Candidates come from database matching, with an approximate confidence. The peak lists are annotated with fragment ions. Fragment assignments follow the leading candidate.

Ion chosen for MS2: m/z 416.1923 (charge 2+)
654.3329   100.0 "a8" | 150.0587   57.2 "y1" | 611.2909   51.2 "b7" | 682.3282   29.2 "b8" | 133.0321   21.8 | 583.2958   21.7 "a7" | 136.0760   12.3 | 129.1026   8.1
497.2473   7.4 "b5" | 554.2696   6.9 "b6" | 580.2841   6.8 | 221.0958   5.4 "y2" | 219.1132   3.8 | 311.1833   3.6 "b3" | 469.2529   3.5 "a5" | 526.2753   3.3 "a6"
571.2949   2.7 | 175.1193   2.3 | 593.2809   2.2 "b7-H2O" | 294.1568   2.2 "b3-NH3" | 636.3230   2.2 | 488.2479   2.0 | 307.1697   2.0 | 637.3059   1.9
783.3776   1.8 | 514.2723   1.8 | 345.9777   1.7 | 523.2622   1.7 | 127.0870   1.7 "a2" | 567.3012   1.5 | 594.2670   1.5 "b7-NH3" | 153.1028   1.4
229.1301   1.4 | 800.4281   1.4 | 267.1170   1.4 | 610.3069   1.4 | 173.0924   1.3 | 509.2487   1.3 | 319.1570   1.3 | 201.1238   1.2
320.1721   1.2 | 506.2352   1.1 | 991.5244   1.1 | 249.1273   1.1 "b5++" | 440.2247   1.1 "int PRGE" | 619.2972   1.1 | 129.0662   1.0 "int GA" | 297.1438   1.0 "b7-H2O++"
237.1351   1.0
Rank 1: GPRGEGGAM (prob. 0.99)
Mods: none
Calculated mass: 830.3705 Da
Share of listed intensity explained: 77%
Bonds covered: 5 of 8
Protein match: Peroxisomal targeting signal 1 receptor (PEX5, P50542)
Position in protein: 591-599
Taxon: Homo sapiens
Observed mass: 830.370 Da
Stretches of unproven order: G1-R3, G4-E5

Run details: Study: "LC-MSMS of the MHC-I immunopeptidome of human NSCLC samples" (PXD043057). Sample origin: Homo sapiens. Protease treatment was omitted before the peptides were measured. Recorded on orbitrap.